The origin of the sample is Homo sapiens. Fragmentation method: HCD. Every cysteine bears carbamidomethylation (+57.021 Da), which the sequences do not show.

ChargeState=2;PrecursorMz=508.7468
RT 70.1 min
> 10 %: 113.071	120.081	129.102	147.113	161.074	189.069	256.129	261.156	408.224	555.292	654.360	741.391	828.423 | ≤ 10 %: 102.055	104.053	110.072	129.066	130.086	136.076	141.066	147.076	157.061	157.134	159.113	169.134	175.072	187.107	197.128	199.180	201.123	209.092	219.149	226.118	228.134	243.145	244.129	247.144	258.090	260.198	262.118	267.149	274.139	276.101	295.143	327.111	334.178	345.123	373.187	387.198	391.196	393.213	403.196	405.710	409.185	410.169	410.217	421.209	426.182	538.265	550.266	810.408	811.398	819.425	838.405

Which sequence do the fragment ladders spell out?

A precursor at m/z 508.7468 with charge 2+ means a neutral mass of 1015.479 Da.

y ladder as read from the C-terminus, with water plus a proton (19.018) as the base:
y1 147.113: +128.095 = K
y2 261.156: +114.043 = N
y3 408.224: +147.068 = F
y4 555.292: +147.068 = F
y5 654.360: +99.068 = V
y6 741.391: +87.031 = S
y7 828.423: +87.032 = S
Interval from the last y ion to the full peptide (MH+): 188.06 = a gap that could be G + M, or S + T

b series read N-terminus first; origin at a proton (1.007):
b2 189.069: +188.062 = a gap that could be G + M, or S + T
b3 276.101: +87.032 = S

Sequence with mass gaps: {188.062}SSVFFNK.

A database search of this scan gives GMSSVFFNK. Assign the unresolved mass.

- GM: calculated 188.062, observed 188.062
Total: 1015.480 Da calculated, 1015.479 Da from the precursor.

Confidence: 99%
Assigned peaks: 161.074 is a2 | 828.423 is y7 | 555.292 is y4 | 120.081 is imm F | 261.156 is y2 | 129.102 is y1-H2O | 189.069 is b2 | 408.224 is y3 | 147.113 is y1 | 256.129 is int SSV-H2O | 741.391 is y6 | 654.360 is y5 | 274.139 is int SSV | 244.129 is y2-NH3 | 130.086 is y1-NH3 | 267.149 is int FF-CO | 104.053 is imm M | 421.209 is int SSVF | 295.143 is int FF | 247.144 is int VF | 175.072 is int SS | 258.090 is b3-H2O | 276.101 is b3 | 147.076 is int SS-CO | 391.196 is y3-NH3 | 187.107 is int SV | 334.178 is int SVF | 345.123 is b4-H2O | 262.118 is int FN | 538.265 is y4-NH3 | 157.061 is int SS-H2O | 243.145 is y2-H2O | 159.113 is int SV-CO | 219.149 is int VF-CO | 811.398 is y7-NH3 | 409.185 is int FFN | 405.710 is y7-H2O 2+ | 810.408 is y7-H2O